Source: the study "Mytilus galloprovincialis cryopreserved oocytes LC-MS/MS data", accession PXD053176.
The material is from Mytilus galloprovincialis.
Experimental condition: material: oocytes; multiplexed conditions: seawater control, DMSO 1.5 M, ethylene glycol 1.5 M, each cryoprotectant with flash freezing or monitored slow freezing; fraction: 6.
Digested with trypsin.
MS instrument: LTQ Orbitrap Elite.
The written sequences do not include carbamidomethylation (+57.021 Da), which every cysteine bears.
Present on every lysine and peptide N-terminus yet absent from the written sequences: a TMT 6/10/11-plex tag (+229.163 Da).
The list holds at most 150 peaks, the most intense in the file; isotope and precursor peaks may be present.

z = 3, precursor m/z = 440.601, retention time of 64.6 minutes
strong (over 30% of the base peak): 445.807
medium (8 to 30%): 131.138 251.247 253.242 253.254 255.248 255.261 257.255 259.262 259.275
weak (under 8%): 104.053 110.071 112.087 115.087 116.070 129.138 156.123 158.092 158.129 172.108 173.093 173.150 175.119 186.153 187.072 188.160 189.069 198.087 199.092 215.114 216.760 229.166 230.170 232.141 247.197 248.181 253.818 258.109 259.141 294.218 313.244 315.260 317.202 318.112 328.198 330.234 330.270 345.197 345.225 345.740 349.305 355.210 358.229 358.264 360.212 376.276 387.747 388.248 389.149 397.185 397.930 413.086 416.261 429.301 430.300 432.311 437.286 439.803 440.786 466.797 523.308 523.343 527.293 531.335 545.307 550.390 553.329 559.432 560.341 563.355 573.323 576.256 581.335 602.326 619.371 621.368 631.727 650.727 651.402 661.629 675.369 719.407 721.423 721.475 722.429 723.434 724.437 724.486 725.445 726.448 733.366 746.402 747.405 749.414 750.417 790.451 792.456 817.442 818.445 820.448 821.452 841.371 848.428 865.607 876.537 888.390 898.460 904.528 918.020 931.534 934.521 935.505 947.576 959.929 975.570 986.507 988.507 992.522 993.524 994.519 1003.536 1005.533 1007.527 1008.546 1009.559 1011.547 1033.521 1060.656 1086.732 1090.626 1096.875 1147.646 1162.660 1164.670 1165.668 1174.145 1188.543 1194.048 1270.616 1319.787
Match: KMGEALGR
Chance of being right: 0.90
Alternatives: none
Molecular formula: C51[13C]8H104N14[15N]2O15S | Calculated monoisotopic mass: 1318.7797 Da | Intensity explained: 19% | Cleavages seen: 7 of 7 | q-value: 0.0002 | Source protein: Prohibitin (MGAL_10B003470, A0A8B6BJW5) | Protein positions: 5-12 | Organism: Mytilus galloprovincialis | Measured neutral mass: 1318.781 Da | Stretches of unproven order: none
Ion assignments:
| m/z | ion |
|---|---|
| 175.12 | y1 |
| 232.14 | y2 |
| 345.23 | y3 |
| 416.26 | y4 |
| 545.31 | y5 |
| 602.33 | y6 |
| 733.37 | y7 |
| 294.22 | b1++ |
| 388.25 | b3++ |
| 904.53 | b4 |
| 975.57 | b5 |
| 158.09 | y1-NH3 |
| 215.11 | y2-NH3 |
| 328.20 | y3-NH3 |
| 527.29 | y5-H2O |
| 559.43 | a1 |
| 876.54 | a4 |
| 947.58 | a5 |
| 1319.79 | prec |
| 104.05 | immonium M |
| 112.09 | immonium R-NH3 |
| 230.17 | tag ion |
| 129.14 | reporter |
| 131.14 | reporter |